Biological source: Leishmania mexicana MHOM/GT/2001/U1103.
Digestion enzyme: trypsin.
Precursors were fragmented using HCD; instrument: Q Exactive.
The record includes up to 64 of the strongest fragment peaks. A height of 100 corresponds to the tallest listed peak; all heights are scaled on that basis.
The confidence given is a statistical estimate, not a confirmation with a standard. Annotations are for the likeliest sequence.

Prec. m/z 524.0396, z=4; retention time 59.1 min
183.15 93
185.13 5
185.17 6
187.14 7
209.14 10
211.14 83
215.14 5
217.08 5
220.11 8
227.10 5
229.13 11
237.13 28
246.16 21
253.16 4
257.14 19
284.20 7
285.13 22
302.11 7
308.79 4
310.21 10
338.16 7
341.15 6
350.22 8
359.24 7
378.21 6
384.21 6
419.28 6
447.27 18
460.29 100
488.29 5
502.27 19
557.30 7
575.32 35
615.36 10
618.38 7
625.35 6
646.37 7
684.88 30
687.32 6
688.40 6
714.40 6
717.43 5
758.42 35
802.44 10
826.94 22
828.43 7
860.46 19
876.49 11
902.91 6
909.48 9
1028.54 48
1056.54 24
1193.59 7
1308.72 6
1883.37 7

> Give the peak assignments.
mz,ion
246.16,y2 +AR
359.24,y3 +L
460.29,y4 +T
575.32,y5 +D
688.40,y6 +I
802.44,y7 +N
1028.54,y9 +PE
684.88,y12²⁺ +ALR
758.42,y13²⁺ +F
826.94,y14²⁺ +H
876.49,y15²⁺ +V
646.37,b11²⁺
229.13,y2-NH3
557.30,y5-H2O
310.21,internal PLV
341.15,internal PEN
350.22,internal LVH
384.21,internal VHF
447.27,internal PLVH
488.29,internal FALR

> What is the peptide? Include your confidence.
MPLVHFALRPENIDTLAR
Chance of being right: 99%

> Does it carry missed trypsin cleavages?
It has none.